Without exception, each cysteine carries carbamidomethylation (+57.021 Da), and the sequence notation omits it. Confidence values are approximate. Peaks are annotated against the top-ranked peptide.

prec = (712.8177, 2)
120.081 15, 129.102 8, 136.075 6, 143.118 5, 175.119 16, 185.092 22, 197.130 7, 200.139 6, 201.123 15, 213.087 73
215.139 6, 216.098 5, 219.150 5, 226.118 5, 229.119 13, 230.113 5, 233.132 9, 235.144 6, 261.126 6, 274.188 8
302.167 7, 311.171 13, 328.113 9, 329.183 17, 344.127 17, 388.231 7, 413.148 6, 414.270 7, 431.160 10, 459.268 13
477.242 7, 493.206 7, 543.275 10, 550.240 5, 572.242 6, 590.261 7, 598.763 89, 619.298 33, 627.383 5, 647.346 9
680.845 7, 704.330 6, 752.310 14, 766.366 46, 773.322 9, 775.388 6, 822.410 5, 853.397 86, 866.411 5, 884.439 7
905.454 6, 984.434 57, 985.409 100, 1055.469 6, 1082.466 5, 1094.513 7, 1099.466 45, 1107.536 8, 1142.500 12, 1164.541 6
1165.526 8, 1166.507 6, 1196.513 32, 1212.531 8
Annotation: 175.119 y1 | 274.188 y2 | 388.231 y3 | 459.268 y4 | 619.298 y5 | 766.366 y6 | 853.397 y7 | 984.434 y8 | 1099.466 y9 | 550.240 y9++ | 1196.513 y10 | 598.763 y10++ | 229.119 b2 | 572.242 b5 | 201.123 a2 | 185.092 internal DP-CO | 213.087 internal DP | 328.113 internal DPD | 344.127 internal PDM | 431.160 internal PDMS | 120.081 imm F
Match: LDPDMSFCANVR
Match confidence: 99%
Lower-ranked matches: none in contention
Mods: only the fixed ones | Formula: C59H93N17O20S2 | Calculated monoisotopic mass: 1423.6224 Da | Share of listed intensity explained: 60% | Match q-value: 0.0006 | Source protein: Procollagen-lysine,2-oxoglutarate 5-dioxygenase 1 (Plod1, Q63321) | Location: 478-489 | Species: Rattus norvegicus | Measured neutral mass: 1423.621 Da

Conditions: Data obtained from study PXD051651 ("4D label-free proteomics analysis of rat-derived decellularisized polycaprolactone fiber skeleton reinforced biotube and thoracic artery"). The biological source of the sample is Rattus norvegicus. The peptides result from digestion with trypsin. Peptides were fragmented with HCD and the spectra were recorded on Orbitrap Fusion.